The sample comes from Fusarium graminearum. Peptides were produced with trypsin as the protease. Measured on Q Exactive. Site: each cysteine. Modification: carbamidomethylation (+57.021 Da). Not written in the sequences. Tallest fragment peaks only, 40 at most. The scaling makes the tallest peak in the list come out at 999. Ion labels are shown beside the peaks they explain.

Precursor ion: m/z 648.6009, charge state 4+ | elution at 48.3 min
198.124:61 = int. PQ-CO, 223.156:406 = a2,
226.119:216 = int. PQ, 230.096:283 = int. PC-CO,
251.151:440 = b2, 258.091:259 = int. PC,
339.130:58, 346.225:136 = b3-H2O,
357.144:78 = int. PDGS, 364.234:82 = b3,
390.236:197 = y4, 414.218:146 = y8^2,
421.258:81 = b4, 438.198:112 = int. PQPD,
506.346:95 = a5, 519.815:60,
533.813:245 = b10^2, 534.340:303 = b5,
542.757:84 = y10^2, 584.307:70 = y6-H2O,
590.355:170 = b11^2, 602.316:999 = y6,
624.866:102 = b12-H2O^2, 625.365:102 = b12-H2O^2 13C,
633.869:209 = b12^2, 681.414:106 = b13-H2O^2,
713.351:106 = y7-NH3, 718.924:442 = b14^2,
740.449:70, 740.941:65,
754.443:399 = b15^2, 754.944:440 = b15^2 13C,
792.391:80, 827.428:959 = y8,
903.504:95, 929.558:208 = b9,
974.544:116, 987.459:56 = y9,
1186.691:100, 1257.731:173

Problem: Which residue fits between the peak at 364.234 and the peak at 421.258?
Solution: Taking the difference yields 57.024, in agreement with glycine (G), residue mass 57.021.

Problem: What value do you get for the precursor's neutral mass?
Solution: It comes to 2590.374 Da, via (m/z − 1.00728) × 4.

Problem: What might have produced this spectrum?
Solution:
1) HILGLPIGQHISIGAPCPQPDGSVK (0.99)